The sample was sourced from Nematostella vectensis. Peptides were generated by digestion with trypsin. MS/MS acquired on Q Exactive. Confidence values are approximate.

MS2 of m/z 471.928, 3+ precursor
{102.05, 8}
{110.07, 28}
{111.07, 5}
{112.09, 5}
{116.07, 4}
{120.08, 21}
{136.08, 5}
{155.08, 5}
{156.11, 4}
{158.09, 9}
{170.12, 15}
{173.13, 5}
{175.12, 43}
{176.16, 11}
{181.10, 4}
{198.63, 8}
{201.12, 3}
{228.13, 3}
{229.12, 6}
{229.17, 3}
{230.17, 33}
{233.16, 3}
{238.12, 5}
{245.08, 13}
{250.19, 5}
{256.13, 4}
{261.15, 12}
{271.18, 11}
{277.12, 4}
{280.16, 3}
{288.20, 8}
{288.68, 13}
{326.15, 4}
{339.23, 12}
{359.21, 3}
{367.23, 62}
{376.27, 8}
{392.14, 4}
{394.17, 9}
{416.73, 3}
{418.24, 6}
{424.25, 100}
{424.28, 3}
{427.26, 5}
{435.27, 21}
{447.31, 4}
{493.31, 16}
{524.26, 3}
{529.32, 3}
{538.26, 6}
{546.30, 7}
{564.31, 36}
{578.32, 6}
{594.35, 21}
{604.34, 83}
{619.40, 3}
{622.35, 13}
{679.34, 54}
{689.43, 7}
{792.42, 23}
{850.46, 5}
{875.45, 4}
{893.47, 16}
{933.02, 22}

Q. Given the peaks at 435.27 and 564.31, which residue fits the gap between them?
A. The two peaks differ by 129.04; this matches glutamate (E), residue mass 129.04.

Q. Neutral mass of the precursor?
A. Applying (m/z − 1.00728) × 3 yields 1412.762 Da.

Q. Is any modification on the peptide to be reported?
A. Yes. To be listed: a TMT 6/10/11-plex tag on the N-terminus.

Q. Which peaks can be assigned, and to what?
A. y1 +R at 175.12; y2 +L at 288.20; y3 +F at 435.27; y4 +E at 564.31; y5 +D at 679.34; y6 +L at 792.42; y7 +T at 893.47; b1 +(+229.16)-H at 367.23; b2 +G at 424.25; b3^2 +P at 261.15; b4 +T at 622.35; b6 +LD at 850.46; y1-NH3 at 158.09; y2-NH3 at 271.18; y3-NH3 at 418.24; y4-H2O at 546.30; y7-H2O at 875.45; b4-H2O at 604.34; b5-H2O^2 at 359.21; b6-H2O^2 at 416.73; a1 at 339.23; a3 at 493.31; a4 at 594.35; int. GP at 155.08; int. LD-CO at 201.12; int. LD at 229.12; int. GPT-H2O at 238.12; int. DE at 245.08; int. GPT at 256.13; int. EF at 277.12; int. DEF at 392.14; imm. E at 102.05; imm. H at 110.07; imm. R-NH3 at 112.09; imm. F at 120.08; cleaved tag at 230.17

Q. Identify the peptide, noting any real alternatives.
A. (+229.16)-HGPTLDEFLR
Chance of being right: 99%
Next best: -

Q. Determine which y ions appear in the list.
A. y1, y2, y3, y4, y5, y6 and y7.

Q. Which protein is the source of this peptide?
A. Uncharacterized protein (NEMVEDRAFT_v1g53489, A7SGP0), residues 214 to 223.

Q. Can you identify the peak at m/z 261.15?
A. The m/z 261.15 peak is b3^2, meaning the first 3 residues (HGP), charge 2+.